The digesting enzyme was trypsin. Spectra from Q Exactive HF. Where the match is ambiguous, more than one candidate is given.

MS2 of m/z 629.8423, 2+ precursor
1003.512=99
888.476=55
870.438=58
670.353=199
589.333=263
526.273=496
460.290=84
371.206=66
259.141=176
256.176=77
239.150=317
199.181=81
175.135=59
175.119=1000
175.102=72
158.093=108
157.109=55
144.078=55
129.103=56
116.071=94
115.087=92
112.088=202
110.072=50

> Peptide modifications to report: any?
None.

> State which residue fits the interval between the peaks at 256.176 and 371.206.
Taking the difference yields 115.030, in agreement with aspartate (D), residue mass 115.027.

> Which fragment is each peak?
{"y1": 175.119, "y4": 460.290, "y5": 589.333, "y8": 888.476, "y9": 1003.512, "b2": 256.176, "b3": 371.206, "b6": 670.353, "b8": 870.438, "y1-18": 157.109, "y1-17": 158.093, "y2-17": 259.141, "b2-17": 239.150, "Imm-R-17": 112.088}

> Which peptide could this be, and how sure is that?
* VRDALDEAITR (confident, 99%)

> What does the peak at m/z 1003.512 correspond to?
m/z 1003.512 is labelled y9, which refers to the last 9 residues (DALDEAITR), charge 1+.

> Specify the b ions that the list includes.
b2, b3, b6 and b8.

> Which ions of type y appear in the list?
y1, y4, y5, y8 and y9.